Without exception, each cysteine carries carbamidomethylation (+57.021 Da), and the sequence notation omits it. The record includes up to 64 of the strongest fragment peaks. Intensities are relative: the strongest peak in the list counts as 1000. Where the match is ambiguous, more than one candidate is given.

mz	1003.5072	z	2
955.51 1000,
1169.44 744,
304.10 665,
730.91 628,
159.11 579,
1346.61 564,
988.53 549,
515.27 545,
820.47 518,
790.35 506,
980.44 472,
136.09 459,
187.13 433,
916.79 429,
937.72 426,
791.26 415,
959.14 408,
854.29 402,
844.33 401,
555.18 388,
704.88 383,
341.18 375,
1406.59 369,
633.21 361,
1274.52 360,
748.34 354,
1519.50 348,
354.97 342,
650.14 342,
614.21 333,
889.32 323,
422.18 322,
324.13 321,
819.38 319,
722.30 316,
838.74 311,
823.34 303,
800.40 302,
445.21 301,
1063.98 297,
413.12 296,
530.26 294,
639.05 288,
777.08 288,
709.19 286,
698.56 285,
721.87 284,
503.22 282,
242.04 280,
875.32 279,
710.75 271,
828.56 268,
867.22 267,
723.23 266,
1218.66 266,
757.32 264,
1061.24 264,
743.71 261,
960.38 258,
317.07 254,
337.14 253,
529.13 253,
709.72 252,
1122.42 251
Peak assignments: b6 790.35, b7 889.32, b8 988.53, b11 1346.61, y6-H2O 529.13, y6-NH3 530.26, y8-NH3 757.32, a2 242.04, Y immonium 136.09
Likeliest peptide: LRELYDVVDENIEGVSVG
Posterior probability: 0.90
Alternatives: none close
Elemental formula: C87H140N22O32
Monoisotopic mass: 2005.0004 Da
Explained intensity: 15%
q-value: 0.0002
Protein match: magnesium chelatase (Tery_0866, Q117Q2)
Protein positions: 1231-1248

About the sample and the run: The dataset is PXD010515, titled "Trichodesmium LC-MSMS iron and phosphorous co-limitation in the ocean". Sample species: Trichodesmium erythraeum IMS101. Sample details: strain: IMS101. Digested with trypsin. What were the spectra measured on? Orbitrap Fusion. MS2 resolution: low (0.5 m/z tolerance).